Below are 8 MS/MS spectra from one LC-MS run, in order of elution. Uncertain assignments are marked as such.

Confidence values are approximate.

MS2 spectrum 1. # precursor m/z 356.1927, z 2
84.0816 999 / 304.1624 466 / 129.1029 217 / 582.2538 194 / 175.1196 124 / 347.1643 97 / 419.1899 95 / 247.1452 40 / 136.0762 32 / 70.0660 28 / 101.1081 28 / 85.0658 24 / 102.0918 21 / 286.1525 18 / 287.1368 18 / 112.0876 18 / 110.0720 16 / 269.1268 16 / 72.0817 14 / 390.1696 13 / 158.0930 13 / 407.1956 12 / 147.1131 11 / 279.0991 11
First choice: no peptide assigned

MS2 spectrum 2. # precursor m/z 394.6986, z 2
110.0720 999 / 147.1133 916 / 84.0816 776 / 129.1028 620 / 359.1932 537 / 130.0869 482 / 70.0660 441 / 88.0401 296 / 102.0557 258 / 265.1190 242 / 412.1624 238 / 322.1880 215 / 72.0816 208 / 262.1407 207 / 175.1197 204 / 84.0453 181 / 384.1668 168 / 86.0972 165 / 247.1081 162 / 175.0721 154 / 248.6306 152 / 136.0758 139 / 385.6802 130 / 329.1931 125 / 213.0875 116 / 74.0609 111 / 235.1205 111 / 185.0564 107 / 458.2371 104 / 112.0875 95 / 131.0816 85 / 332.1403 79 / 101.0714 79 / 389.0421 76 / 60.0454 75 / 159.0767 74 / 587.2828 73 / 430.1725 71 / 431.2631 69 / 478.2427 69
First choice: unidentified

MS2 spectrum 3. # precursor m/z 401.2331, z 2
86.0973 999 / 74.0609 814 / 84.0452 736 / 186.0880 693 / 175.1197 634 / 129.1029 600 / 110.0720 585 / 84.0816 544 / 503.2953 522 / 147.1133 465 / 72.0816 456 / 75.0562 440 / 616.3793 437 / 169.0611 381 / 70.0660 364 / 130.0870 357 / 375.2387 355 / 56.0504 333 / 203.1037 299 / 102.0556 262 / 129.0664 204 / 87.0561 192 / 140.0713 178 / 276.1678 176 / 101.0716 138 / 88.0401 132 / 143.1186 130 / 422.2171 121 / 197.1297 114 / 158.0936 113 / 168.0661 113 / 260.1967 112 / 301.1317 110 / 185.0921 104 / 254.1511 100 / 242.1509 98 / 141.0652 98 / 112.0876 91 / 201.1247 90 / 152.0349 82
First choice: GQLQVTR - 0.90
Bonds covered: 5 of 6
Organism: Homo sapiens
Order not fixed by the main ion series: G1-Q2
Peak labels: immonium V 72.0816, immonium T 74.0609, immonium Q-NH3 84.0452, immonium L/I 86.0973, immonium Q 101.0716, immonium R-NH3 112.0876, a2+ 158.0936, b2-NH3+ 169.0611, y1+ 175.1197, b2+ 186.0880, y2+ 276.1678, y3+ 375.2387, y4+ 503.2953, y5+ 616.3793

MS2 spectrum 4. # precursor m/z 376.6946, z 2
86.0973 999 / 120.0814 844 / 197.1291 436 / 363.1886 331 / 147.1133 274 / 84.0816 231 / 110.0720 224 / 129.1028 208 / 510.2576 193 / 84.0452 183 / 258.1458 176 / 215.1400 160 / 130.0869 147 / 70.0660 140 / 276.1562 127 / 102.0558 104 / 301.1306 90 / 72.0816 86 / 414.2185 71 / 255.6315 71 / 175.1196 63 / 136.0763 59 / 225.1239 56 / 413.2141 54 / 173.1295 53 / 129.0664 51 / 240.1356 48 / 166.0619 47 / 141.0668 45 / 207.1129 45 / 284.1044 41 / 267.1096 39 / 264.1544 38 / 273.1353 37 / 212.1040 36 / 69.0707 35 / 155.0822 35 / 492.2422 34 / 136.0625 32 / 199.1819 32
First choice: unidentified

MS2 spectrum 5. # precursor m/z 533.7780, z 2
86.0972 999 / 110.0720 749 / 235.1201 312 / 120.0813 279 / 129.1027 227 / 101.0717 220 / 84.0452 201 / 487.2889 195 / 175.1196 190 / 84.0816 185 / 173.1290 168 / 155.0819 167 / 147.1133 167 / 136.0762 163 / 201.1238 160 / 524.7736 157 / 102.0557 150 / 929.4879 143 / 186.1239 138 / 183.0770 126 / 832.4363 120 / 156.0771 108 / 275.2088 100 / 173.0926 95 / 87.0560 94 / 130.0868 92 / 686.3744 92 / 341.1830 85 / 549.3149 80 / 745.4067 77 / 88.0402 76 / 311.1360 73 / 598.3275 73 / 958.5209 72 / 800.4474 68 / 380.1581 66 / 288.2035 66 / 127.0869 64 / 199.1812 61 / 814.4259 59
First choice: no peptide assigned

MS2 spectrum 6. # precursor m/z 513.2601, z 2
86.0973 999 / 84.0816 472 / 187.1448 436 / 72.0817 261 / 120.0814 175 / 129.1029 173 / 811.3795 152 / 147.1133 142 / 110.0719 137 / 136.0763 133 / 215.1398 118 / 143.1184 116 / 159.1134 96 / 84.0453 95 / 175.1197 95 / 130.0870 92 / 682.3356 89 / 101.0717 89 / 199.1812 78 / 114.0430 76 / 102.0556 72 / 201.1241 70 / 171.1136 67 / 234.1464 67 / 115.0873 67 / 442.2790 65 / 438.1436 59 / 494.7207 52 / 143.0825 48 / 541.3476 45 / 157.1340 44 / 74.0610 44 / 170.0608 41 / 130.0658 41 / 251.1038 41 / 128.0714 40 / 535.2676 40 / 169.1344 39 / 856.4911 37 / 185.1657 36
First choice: TLEFC(+57.02)LSR - 0.60 or none of these - 0.40
Peak labels: a1+ 74.0610, immonium E-H2O 84.0453, immonium L/I 86.0973, immonium E 102.0556, immonium F 120.0814, y1+ 175.1197, a2+ 187.1448, int. LS 201.1241, b2+ 215.1398, y4+ 535.2676, y5+ 682.3356, y6+ 811.3795

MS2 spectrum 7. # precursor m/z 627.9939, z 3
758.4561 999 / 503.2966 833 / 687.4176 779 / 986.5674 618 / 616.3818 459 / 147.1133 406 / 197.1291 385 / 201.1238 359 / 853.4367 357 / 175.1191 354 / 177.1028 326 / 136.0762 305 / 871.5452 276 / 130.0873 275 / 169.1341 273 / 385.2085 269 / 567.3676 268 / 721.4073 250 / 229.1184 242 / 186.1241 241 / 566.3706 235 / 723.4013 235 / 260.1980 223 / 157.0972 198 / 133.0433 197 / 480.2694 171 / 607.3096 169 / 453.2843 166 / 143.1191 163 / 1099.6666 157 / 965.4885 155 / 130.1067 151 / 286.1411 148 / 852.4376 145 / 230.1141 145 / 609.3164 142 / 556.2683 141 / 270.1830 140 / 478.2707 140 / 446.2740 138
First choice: not identified
Seems to contain ions of: GVIDLAALGITGR (2+, m/z 628.37): b2+ 157.0972, y1+ 175.1191, b3+ 270.1830, b4+ 385.2085, y4+ 446.2740, y5+ 503.2966, y6+ 616.3818, y7+ 687.4176, y8+ 758.4561, y10+ 986.5674

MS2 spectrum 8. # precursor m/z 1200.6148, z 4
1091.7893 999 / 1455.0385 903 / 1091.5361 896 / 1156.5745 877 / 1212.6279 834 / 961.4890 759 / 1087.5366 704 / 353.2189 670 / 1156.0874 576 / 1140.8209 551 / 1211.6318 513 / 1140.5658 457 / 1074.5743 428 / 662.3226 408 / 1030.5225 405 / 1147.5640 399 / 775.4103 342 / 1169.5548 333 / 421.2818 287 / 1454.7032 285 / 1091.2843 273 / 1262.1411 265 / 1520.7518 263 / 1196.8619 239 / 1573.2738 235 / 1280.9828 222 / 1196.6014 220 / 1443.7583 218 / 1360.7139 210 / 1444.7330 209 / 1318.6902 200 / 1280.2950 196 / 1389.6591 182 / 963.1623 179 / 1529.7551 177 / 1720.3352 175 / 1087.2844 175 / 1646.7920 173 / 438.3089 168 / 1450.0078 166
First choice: unassigned

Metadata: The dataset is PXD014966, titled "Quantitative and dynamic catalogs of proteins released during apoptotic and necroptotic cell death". The material is from Homo sapiens. The study maps proteins released by human myeloid cells undergoing TNF-induced apoptosis or necroptosis using label-free proteomics in time-course experiments. These runs are total proteomes of cells treated with vehicle, a caspase inhibitor, or TNF plus a SMAC mimetic for 1 to 7 hours. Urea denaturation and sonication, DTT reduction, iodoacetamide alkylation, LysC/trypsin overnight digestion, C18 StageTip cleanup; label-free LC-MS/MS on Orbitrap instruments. Experimental condition: time: 1 h; method: label-free. Protease: trypsin. Fragmentation method: HCD.